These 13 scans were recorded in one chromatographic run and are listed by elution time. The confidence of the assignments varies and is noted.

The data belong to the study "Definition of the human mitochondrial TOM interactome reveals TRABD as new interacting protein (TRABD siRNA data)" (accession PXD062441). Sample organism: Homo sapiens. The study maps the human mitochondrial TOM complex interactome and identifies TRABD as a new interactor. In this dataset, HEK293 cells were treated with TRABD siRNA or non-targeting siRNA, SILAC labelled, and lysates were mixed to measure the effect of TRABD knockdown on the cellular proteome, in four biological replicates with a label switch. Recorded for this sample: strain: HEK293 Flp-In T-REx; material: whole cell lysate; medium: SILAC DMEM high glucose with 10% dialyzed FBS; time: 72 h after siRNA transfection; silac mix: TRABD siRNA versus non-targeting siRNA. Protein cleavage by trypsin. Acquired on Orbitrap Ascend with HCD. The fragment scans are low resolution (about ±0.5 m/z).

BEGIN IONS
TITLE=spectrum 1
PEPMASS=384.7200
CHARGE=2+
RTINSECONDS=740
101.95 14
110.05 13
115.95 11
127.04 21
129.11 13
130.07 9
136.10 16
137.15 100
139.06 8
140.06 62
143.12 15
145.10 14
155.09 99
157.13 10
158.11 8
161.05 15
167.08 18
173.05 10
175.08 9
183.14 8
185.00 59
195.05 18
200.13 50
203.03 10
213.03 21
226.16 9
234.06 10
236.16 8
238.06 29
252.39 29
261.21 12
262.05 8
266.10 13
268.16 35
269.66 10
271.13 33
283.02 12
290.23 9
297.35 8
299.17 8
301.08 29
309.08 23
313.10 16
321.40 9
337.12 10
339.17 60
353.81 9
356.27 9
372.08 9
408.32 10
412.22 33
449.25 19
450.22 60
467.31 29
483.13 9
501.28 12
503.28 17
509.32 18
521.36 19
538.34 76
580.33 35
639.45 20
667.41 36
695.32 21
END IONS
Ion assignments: 155.09 [y1 +K(+8.01)], 268.16 [y2 +I], 339.17 [y3 +A], 467.31 [y4 +Q], 538.34 [y5 +A], 269.66 [y5^2], 639.45 [y6 +T], 501.28 [b5], 137.15 [y1-H2O], 213.03 [b2-H2O], 101.95 [a1], 203.03 [a2]
Likeliest peptide: ETAQAIK(+8.01)
How sure: favoured
Alternatives: ETAQALK(+8.01), outside chance
Neutral mass: 767.425 Da

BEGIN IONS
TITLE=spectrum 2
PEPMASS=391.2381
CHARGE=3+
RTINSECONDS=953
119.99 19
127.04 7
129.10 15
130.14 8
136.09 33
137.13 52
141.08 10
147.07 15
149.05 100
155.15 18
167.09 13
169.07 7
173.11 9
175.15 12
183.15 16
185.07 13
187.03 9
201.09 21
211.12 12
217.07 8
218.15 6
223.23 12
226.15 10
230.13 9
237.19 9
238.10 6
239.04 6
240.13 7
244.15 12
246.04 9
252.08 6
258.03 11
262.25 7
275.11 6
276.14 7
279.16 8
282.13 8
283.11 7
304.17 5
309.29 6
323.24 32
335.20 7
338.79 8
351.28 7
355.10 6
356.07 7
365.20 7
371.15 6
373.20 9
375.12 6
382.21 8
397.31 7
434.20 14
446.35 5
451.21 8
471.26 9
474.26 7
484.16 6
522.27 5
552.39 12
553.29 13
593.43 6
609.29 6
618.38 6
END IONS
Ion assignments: 155.15 [y1 +K(+8.01)], 226.15 [y2 +A], 323.24 [y3 +P], 451.21 [y4 +Q], 552.39 [y5 +T], 335.20 [b3 +TK(+8.01)P], 137.13 [y1-H2O]
Likeliest peptide: TK(+8.01)PLATTQPAK(+8.01)
How sure: favoured
Neutral mass: 1170.692 Da

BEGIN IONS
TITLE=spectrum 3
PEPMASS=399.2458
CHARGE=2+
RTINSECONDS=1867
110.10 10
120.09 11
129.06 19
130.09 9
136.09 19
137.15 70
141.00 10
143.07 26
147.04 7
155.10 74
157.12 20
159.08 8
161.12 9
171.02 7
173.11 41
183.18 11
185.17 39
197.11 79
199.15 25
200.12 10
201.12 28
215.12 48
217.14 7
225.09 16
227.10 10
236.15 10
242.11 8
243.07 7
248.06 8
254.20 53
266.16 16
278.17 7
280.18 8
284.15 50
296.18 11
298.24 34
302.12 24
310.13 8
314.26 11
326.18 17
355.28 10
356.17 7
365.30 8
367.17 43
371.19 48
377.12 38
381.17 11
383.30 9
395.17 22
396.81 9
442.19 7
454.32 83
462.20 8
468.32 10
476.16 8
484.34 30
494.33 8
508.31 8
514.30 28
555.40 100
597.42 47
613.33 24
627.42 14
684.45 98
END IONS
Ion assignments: 155.10 [y1 +K(+8.01)], 284.15 [y2 +E], 371.19 [y3 +S], 484.34 [y4 +I], 597.42 [y5 +L], 684.45 [y6 +S], 201.12 [b2 +IS], 314.26 [b3 +L], 514.30 [b5 +IS], 137.15 [y1-H2O], 266.16 [y2-H2O], 183.18 [b2-H2O], 296.18 [b3-H2O], 173.11 [a2]
Likeliest peptide: ISLISEK(+8.01)
How sure: outside chance
Alternatives: LSLLSEK(+8.01), outside chance; ISLLSEK(+8.01), outside chance
Neutral mass: 796.477 Da

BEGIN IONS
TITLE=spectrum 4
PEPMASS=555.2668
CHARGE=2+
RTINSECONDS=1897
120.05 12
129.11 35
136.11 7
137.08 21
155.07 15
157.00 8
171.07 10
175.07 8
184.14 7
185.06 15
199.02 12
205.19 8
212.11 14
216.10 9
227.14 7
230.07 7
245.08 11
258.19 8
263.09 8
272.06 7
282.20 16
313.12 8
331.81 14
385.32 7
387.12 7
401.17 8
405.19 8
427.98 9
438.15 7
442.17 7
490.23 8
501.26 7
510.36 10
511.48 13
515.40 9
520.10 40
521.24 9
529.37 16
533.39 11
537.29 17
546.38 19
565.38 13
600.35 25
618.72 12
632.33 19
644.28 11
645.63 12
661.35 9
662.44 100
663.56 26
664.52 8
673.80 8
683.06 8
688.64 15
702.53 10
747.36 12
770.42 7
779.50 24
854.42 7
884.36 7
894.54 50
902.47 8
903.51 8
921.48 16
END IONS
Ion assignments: 185.06 [y1 +R(+10.01)], 387.12 [y3 +MA], 529.37 [y5 +AA], 600.35 [y6 +A], 747.36 [y7 +F], 921.48 [y9 +SS], 510.36 [b5], 854.42 [b9], 171.07 [b2-H2O], 258.19 [b3-H2O], 546.38 [prec-H2O^2], 120.05 [Imm-F]
Likeliest peptide: TSSSFAAAMAR(+10.01)
How sure: probable
Error: -1.8 ppm | Neutral mass: 1108.519 Da | Order not fixed by the main ion series: T1-S2

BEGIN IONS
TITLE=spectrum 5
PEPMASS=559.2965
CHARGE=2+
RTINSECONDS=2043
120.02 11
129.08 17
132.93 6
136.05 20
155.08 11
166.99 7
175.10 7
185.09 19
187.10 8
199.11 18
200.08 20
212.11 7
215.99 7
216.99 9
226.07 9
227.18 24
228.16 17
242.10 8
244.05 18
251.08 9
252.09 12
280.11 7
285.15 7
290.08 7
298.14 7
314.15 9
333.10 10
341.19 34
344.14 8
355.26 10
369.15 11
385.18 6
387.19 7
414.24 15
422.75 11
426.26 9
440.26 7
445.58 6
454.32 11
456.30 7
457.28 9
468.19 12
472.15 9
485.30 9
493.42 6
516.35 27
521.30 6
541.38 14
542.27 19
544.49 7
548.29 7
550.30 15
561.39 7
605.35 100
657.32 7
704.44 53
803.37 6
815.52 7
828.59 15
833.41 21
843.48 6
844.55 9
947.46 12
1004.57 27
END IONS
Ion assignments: 185.09 [y1 +R(+10.01)], 298.14 [y2 +I], 385.18 [y3 +S], 548.29 [y4 +Y], 605.35 [y5 +G], 704.44 [y6 +V], 833.41 [y7 +E], 947.46 [y8 +N], 1004.57 [y9 +G], 285.15 [b3 +LGN], 414.24 [b4 +E], 815.52 [y7-H2O], 803.37 [b8-NH3], 485.30 [a5], 542.27 [a6], 550.30 [prec-H2O^2], 136.05 [Imm-Y]
Likeliest peptide: LGNEVGYSIR(+10.01)
How sure: secure
Error: -1.6 ppm | Neutral mass: 1116.578 Da | Order not fixed by the main ion series: none

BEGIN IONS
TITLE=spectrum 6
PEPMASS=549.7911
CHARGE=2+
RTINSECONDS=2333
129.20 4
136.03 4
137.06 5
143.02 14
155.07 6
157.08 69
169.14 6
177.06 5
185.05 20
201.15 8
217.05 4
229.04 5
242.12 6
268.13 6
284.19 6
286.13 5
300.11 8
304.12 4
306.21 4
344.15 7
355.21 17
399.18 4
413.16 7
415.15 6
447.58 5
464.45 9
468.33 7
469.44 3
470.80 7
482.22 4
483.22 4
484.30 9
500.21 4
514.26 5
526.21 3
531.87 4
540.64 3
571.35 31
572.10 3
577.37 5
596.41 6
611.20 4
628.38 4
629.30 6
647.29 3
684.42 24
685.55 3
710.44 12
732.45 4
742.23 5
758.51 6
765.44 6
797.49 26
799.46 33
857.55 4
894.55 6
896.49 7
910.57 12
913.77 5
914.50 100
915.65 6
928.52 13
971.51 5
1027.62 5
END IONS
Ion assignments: 155.07 [y1 +K(+8.01)], 268.13 [y2 +I], 355.21 [y3 +S], 484.30 [y4 +E], 571.35 [y5 +S], 286.13 [y5^2], 684.42 [y6 +I], 799.46 [y7 +D], 914.50 [y8 +D], 1027.62 [y9 +L], 514.26 [y9^2], 185.05 [b2 +AL], 300.11 [b3 +D], 415.15 [b4 +D], 896.49 [y8-H2O], 157.08 [a2], 685.55 [y6 iso1], 915.65 [y8 iso1]
Likeliest peptide: ALDDISESIK(+8.01)
How sure: secure
Error: -1.7 ppm | Neutral mass: 1097.568 Da | Order not fixed by the main ion series: none

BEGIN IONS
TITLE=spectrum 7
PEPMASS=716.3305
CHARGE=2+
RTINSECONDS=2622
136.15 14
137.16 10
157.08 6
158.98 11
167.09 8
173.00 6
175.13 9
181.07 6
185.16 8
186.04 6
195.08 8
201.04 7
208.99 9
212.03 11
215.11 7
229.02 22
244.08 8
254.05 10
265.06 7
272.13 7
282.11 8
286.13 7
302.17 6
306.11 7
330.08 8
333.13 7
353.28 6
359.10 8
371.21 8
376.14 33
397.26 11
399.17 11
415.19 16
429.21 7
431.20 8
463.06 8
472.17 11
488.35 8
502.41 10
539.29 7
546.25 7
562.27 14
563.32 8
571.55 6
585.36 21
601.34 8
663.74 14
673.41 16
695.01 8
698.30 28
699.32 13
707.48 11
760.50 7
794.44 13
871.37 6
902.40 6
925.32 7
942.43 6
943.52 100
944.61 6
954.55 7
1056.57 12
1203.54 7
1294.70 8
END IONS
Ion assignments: 185.16 [y1 +R(+10.01)], 286.13 [y2 +T], 415.19 [y3 +E], 546.25 [y4 +M], 943.52 [y8], 1056.57 [y9 +L], 1203.54 [y10 +F], 229.02 [b2 +NN], 376.14 [b3 +F], 167.09 [y1-H2O], 397.26 [y3-H2O], 925.32 [y8-H2O], 212.03 [b2-NH3], 359.10 [b3-NH3], 201.04 [a2], 472.17 [b4-NH3 or y8^2], 707.48 [prec-H2O^2], 944.61 [y8 iso1]
Likeliest peptide: NNFLPNADMETR(+10.01)
How sure: secure
Error: -1.6 ppm | Neutral mass: 1430.646 Da | Order not fixed by the main ion series: P5-D8

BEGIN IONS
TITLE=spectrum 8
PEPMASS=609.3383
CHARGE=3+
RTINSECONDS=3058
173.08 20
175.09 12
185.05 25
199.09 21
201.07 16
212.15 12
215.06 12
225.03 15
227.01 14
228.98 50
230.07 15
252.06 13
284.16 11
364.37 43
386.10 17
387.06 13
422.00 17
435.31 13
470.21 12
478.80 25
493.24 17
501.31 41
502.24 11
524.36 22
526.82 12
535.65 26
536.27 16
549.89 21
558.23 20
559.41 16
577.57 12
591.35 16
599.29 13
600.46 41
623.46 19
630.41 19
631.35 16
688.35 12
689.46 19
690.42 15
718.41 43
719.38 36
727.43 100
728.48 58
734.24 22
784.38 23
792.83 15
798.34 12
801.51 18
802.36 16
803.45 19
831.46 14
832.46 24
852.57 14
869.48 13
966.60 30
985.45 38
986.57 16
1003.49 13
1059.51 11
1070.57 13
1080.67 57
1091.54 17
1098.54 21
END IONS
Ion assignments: none made
Likeliest peptide: no peptide assigned
Neutral mass: 1824.993 Da

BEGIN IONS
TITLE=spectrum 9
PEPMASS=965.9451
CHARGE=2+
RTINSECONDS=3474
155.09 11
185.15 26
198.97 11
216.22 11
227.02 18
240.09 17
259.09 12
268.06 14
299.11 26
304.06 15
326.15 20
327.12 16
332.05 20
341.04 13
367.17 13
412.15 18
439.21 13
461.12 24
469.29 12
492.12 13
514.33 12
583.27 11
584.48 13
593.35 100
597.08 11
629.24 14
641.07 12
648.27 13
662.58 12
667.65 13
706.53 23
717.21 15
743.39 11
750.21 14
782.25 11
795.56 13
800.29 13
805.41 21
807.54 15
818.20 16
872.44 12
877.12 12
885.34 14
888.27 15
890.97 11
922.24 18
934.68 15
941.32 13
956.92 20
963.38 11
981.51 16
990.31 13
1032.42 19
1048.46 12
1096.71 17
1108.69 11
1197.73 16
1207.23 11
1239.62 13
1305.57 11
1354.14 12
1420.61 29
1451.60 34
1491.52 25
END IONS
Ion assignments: 514.33 [y4], 629.24 [y5 +D], 872.44 [y7 +NE], 1032.42 [y8 +C(+57.02)], 1305.57 [y10 +C(+57.02)L], 1420.61 [y11 +D], 1491.52 [y12 +A], 299.11 [a3], 185.15 [y1 or a2], 956.92 [prec-H2O^2]
Likeliest peptide: LVNLADC(+57.02)LC(+57.02)NEDLESR(+10.01)
How sure: probable
Error: -2.2 ppm | Neutral mass: 1929.876 Da | Order not fixed by the main ion series: L1-L4, C7-L8, N10-E11, L13-R16

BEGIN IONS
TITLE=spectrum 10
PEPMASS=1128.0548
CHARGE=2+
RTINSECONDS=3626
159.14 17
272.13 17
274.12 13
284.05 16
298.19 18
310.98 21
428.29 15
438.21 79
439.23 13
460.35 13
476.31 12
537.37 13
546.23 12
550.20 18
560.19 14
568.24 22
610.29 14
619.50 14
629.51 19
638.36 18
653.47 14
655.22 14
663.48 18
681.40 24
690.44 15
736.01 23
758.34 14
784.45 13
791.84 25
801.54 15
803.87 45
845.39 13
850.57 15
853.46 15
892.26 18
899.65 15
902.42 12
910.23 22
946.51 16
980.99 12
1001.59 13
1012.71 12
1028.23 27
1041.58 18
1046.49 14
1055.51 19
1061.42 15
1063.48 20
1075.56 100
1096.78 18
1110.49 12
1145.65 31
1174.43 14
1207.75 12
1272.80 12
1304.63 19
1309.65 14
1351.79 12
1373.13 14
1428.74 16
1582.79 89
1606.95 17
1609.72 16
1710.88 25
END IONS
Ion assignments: 438.21 [y4], 537.37 [y5 +V], 638.36 [y6 +T], 801.54 [y7 +Y], 902.42 [y8 +T], 1272.80 [y11 +QEI], 1428.74 [y13 +GV], 1582.79 [y15 +PG], 791.84 [y15^2], 1710.88 [y17 +GA], 784.45 [y7-NH3], 428.29 [b4-H2O], 655.22 [b7-H2O], 159.14 [Imm-W], 439.23 [y4 iso1]
Likeliest peptide: GDWSVGAPGGVQEITYTVPADK(+8.01)
How sure: probable
Error: -2.1 ppm | Neutral mass: 2254.095 Da | Order not fixed by the main ion series: G1-V5, G6-A7, P8-G9, G10-V11, Q12-I14, P19-K22

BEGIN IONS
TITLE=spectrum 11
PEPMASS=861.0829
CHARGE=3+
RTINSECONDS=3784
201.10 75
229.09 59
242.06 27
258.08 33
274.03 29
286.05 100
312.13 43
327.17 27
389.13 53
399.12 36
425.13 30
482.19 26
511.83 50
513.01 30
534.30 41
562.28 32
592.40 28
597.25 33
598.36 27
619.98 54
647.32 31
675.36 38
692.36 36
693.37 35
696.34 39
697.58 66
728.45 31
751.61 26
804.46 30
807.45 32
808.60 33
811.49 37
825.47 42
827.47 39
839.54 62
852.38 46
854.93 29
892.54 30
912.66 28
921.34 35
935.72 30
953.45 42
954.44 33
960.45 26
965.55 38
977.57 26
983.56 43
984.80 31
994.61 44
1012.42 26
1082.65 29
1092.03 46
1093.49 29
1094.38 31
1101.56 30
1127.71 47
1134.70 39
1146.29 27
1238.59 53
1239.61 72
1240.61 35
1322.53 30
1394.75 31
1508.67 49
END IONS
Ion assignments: 242.06 [y2 +SK(+8.01)], 965.55 [y9], 1322.53 [y12 +EEV], 1508.67 [y14 +SV], 811.49 [y15^2 +I], 1092.03 [y20^2], 728.45 [y20^3], 229.09 [b2 +DL], 286.05 [b3 +G], 399.12 [b4 +L], 597.25 [b6 +PT], 960.45 [b9 +EAY], 201.10 [a2], 258.08 [a3], 696.34 [y19^3 or y7-NH3], 1012.42 [b19-H2O^2 or b19-NH3^2]
Likeliest peptide: DLGLPTEAYISVEEVHDDGTPTSK(+8.01)
How sure: probable
Error: -2.1 ppm | Neutral mass: 2580.227 Da | Order not fixed by the main ion series: D1-L2, P5-T6, E7-Y9, S11-V12, E13-V15, H16-T22, S23-K24

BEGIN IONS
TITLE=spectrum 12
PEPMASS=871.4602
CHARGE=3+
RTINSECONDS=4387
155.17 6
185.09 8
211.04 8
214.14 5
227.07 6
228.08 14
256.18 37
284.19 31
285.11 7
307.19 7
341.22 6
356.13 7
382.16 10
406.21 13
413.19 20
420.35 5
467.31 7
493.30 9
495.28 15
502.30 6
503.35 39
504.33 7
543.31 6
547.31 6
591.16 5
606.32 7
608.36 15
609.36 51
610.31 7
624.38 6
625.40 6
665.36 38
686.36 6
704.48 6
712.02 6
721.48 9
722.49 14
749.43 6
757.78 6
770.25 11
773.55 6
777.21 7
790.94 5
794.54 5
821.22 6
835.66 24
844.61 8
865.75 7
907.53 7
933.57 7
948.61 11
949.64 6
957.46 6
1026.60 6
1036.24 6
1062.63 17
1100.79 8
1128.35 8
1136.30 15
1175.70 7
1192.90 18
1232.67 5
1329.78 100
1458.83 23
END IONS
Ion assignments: 406.21 [y4], 503.35 [y5 +P], 844.61 [y8 +DLL], 957.46 [y9 +L], 1128.35 [y11 +GN], 543.31 [b5], 770.25 [b8 +GGL], 1026.60 [y20-H2O^2], 933.57 [b18-H2O^2], 504.33 [y5 iso1]
Likeliest peptide: QEGLDGGLPEEVLFGNLDLLPPPGK(+8.01)
How sure: uncertain
Neutral mass: 2611.359 Da

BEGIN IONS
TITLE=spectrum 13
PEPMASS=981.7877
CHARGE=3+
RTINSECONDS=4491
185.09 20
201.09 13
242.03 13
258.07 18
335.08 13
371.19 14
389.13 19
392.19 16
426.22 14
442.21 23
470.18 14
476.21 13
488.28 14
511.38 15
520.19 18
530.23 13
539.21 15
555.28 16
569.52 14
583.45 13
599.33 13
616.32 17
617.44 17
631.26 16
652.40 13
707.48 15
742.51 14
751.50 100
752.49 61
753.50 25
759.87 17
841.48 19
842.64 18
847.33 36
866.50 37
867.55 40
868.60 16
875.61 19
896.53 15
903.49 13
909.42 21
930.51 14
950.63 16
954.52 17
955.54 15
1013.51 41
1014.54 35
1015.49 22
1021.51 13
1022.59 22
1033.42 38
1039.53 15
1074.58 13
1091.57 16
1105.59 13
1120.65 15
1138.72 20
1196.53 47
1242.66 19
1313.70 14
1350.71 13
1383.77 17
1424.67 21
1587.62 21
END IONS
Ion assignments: 476.21 [y3 +E(+57.02)DR], 847.33 [y12^2], 1039.53 [b9], 1350.71 [y21-H2O^2], 426.22 [b4-NH3], 539.21 [b5-NH3], 652.40 [b6-NH3], 909.42 [b8-NH3], 1021.51 [b9-H2O], 1022.59 [b9-NH3], 1120.65 [b10-H2O], 617.44 [b11-H2O^2], 903.49 [y13^2 or b15^2]
Likeliest peptide: QPGC(+57.02)LLEQLVLYDIYWSEEME(+57.02)DR
How sure: outside chance
Alternatives: QPGC(+57.02)LLEQLVLYDIYWSEEMED(+57.02)R, outside chance; QPGC(+57.02)LLEQLVLYDIYWSEEM(+57.02)EDR, outside chance
Neutral mass: 2942.341 Da